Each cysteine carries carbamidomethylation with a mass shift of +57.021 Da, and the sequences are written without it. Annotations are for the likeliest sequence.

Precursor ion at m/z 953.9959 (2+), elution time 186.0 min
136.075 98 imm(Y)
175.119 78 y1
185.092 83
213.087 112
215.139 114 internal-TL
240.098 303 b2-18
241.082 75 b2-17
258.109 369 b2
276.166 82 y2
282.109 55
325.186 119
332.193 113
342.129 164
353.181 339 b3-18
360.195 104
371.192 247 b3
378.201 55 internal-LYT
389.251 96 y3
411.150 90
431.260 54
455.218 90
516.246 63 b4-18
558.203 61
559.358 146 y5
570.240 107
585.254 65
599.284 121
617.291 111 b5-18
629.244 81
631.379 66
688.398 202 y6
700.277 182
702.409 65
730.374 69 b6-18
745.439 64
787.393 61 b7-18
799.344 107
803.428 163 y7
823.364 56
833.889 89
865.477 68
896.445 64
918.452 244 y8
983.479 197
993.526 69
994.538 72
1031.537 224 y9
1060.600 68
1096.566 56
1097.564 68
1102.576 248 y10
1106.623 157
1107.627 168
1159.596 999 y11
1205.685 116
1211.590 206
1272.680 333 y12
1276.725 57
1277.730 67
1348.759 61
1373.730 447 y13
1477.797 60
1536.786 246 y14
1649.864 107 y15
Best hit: EQLYTLGALDDEGLLTR - confident
Theoretical neutral mass: 1905.9684 Da
Precursor mass error: +4.7 ppm
Intensity explained: 61%
From protein: ATP-dependent RNA helicase DHX8 (DHX8, Q14562)
Neutral mass: 1905.977 Da
Stretches of unproven order: E1-Q2, G13-L14
Further peaks fit a co-eluting peptide: ELPDEIDISSYIEQTR, charge 2, m/z 954.47; its peaks: y7 896.445, y8 983.479, y9 1096.566, y10 1211.590

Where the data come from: This sample is of Homo sapiens origin. Sample details: material: peripheral blood mononuclear cell nuclear extract; treatment: none (nuclear proteome); extract: nuclear extract, FASP digest; method: label-free, SAX fractionation; fraction: SAX pH 3. Ion dissociation was performed by HCD.